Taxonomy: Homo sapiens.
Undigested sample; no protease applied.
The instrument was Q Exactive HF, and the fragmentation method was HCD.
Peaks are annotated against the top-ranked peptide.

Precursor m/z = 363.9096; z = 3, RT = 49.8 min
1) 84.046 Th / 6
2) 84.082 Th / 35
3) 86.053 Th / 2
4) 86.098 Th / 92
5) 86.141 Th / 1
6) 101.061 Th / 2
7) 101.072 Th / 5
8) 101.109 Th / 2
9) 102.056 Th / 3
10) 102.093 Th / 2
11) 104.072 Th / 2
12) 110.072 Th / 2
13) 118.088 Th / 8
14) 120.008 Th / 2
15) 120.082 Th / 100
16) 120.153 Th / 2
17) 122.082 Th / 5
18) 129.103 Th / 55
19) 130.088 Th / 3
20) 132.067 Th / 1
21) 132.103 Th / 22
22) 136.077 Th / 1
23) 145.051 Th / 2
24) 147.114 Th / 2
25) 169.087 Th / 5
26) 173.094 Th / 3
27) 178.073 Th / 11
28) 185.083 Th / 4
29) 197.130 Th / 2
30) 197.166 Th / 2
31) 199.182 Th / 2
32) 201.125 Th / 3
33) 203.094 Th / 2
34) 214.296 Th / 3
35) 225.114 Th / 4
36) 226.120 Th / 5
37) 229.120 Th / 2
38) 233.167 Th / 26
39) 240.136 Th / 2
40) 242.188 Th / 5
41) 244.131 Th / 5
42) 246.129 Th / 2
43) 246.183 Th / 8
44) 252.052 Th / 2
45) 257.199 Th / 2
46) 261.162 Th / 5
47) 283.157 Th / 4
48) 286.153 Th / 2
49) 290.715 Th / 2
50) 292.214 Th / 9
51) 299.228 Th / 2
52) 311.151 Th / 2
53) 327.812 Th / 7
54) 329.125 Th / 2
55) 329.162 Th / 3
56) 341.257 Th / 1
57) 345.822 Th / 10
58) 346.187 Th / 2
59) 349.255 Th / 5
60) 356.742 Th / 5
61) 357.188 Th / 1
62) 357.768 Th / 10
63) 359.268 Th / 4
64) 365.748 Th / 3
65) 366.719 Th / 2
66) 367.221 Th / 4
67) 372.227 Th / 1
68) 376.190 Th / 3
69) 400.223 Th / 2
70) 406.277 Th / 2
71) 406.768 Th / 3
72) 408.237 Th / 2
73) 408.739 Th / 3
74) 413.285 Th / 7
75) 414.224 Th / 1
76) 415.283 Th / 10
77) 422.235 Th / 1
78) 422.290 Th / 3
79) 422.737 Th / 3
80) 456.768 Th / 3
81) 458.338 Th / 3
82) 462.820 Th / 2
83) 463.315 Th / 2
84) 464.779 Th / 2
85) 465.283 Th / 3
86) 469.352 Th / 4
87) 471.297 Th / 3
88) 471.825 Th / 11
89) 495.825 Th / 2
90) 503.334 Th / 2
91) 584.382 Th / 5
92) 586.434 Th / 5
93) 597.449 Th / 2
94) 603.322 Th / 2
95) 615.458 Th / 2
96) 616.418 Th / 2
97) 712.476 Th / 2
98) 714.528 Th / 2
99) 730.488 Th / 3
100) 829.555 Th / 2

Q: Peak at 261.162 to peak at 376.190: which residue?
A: The step is 115.028; aspartate (D) has residue mass 115.027 and matches it.

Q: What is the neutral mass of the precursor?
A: Result 1088.707 Da; calc: (m/z − 1.00728) × 3.

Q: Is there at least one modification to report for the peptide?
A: None.

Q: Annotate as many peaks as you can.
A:
Imm-K-NH3 84.082
Imm-L/I 86.098
Imm-K 101.109
y1 118.088
Imm-F 120.082
internal ID-CO 201.125
internal ID 229.120
a2 233.167
internal LK 242.188
b4-NH3++ 244.131
y2 246.183
internal KK 257.199
b2 261.162
y3-H2O 341.257
y6-NH3++ 349.255
y6++ 357.768
y3 359.268
internal DKK 372.227
b3 376.190
y7-H2O++ 406.277
y7-NH3++ 406.768
y7++ 415.283
y4 458.338
y8-H2O++ 462.820
y8-NH3++ 463.315
internal KKVL 469.352
internal DKKV 471.297
y8++ 471.825
y5 586.434
y6 714.528
y7 829.555

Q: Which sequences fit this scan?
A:
#1 FIDKKVLKV (prob. 99%)

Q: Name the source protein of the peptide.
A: Glypican-3 (GPC3, P51654), residues 367 to 375.

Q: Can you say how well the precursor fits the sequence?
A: The calculated m/z is 363.9059, so the error is +10.3 ppm.